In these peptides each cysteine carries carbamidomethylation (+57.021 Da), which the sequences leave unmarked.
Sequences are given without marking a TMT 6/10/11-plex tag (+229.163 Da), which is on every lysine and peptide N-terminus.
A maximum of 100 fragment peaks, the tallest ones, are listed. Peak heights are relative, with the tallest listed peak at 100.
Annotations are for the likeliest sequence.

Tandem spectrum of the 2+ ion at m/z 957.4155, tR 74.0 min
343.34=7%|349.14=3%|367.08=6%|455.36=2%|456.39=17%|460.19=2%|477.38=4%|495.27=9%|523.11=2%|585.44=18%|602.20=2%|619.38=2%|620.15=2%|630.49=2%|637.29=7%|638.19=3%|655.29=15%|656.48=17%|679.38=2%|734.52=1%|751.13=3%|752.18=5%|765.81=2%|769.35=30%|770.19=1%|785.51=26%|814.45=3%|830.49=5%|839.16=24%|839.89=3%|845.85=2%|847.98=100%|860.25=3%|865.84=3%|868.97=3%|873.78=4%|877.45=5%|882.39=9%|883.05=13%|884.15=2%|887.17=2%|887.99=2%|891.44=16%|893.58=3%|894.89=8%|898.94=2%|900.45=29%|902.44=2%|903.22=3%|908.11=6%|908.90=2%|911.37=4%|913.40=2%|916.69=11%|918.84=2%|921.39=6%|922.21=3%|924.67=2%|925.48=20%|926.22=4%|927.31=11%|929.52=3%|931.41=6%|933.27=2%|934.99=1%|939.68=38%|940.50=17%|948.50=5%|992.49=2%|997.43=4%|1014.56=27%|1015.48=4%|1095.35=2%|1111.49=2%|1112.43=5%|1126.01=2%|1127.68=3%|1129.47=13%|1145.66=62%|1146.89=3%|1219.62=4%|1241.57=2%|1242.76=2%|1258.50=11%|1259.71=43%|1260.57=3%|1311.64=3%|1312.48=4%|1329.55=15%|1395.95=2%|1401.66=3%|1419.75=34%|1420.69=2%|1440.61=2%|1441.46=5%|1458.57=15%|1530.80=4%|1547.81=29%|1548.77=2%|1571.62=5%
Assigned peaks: 367.08 -> y3 +M[+15.9949]SN, 495.27 -> y4 +Q, 655.29 -> y5 +C, 769.35 -> y6 +N, 1129.47 -> y9 +DNM, 1258.50 -> y10 +E, 1329.55 -> y11 +A, 1458.57 -> y12 +E, 1571.62 -> y13 +I, 343.34 -> b1 +L, 456.39 -> b2 +I, 585.44 -> b3 +E, 656.48 -> b4 +A, 785.51 -> b5 +E, 1145.66 -> b8 +DNM, 1259.71 -> b9 +N, 1419.75 -> b10 +C, 1547.81 -> b11 +Q, 349.14 -> y3-H2O, 637.29 -> y5-H2O, 882.39 -> y7-H2O, 997.43 -> y8-NH3, 1111.49 -> y9-H2O, 1112.43 -> y9-NH3, 1312.48 -> y11-NH3, 1440.61 -> y12-H2O, 1441.46 -> y12-NH3, 1127.68 -> b8-H2O, 1242.76 -> b9-NH3, 1401.66 -> b10-H2O, 1530.80 -> b11-NH3, 900.45 -> y7 or b6, 1014.56 -> b7 or y8, 948.50 -> precursor-H2O 2+, 770.19 -> y6 iso1, 1260.57 -> b9 iso1, 1420.69 -> b10 iso1, 1548.77 -> b11 iso1
Assignment: LIEAEDNMNCQM[+15.9949]SN (very strong, 99%)
Formula: C72[13C]4H125N20[15N]O30S3
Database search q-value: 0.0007
Termini: one end was not made by the enzyme

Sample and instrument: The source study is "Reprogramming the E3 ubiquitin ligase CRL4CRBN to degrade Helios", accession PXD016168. The sample was obtained from Homo sapiens. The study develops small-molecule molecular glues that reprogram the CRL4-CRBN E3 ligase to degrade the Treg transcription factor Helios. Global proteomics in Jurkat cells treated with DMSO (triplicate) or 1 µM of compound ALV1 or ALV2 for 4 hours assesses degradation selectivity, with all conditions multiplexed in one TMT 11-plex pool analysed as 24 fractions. The sample: run type: fraction series; strain: Jurkat; material: cells; health: T-cell acute lymphoblastic leukemia cell line; time: 4 hours; tmt channels: vehicle (DMSO) x3, ALV1 1 µM, ALV2 1 µM; fraction: 18. The sample was digested using trypsin. Note that the data were acquired on Orbitrap Fusion Lumos with CID fragmentation. Expect fragment mass errors of up to 0.5 m/z.